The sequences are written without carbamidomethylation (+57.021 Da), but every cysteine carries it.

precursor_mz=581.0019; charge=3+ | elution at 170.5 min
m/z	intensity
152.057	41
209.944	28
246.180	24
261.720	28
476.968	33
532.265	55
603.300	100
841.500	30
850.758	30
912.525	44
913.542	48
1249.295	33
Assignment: DFRPVLLALLAWGNR
How sure: 90%
PTMs: none
Chemical formula: C82H129N23O19
Calculated mass: 1739.9835 Da
Precursor error: +0.2 ppm
Cleavages seen: 4 of 14
Protein match: Transcriptional regulator HxlR family (Rmet_4546, Q1LEL5)
Protein positions: 97-111
Neutral mass: 1739.984 Da
Annotated peaks:
* 532.265 = y4
* 603.300 = y5
* 841.500 = b7
* 912.525 = b8

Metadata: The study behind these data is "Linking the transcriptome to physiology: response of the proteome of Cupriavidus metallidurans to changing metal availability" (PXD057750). The sample material stems from Cupriavidus metallidurans CH34. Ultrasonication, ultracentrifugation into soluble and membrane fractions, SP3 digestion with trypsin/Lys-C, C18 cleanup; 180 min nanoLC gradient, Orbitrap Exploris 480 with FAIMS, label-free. Sample details: medium: Tris-buffered mineral salt medium with sodium gluconate. The protein sample was treated with trypsin for digestion. Acquisition details: instrument Orbitrap Exploris 480, fragmentation HCD.